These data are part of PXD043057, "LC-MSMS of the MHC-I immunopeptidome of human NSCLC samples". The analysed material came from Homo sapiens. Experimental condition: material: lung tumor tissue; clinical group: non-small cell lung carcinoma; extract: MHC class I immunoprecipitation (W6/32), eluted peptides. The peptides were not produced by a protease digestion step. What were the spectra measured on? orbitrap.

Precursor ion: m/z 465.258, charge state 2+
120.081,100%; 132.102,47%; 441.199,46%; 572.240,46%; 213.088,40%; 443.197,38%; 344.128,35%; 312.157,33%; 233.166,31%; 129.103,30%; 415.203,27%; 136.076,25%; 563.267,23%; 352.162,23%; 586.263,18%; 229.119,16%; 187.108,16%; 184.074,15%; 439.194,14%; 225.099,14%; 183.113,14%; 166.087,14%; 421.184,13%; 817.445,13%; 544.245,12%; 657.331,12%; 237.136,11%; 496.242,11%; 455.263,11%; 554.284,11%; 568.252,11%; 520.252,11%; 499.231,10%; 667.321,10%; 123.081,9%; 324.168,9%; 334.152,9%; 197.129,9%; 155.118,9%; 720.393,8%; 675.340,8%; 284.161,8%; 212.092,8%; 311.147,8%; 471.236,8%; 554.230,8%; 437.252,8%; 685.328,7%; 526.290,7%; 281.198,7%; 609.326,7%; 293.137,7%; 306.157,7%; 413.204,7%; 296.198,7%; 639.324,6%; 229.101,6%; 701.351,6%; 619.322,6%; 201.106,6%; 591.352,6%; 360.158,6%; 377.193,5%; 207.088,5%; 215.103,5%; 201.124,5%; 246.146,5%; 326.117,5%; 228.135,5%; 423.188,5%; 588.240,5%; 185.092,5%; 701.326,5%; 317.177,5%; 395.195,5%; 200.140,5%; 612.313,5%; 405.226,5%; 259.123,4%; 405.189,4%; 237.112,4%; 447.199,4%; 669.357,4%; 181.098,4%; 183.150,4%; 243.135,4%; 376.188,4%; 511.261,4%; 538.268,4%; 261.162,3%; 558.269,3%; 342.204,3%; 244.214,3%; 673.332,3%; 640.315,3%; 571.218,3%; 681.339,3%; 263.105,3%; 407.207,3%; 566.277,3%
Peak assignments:
120.08 immonium F
132.10 y1
233.17 a2
455.26 y4
437.25 y4-H2O
228.14 y4(2+)
612.31 b5
669.36 y6
376.19 b3
261.16 b2
681.34 b6-H2O
ID: LFDVHSVL, probability 0.50; SHDVVFLL, probability 0.10
Observed mass: 928.501 Da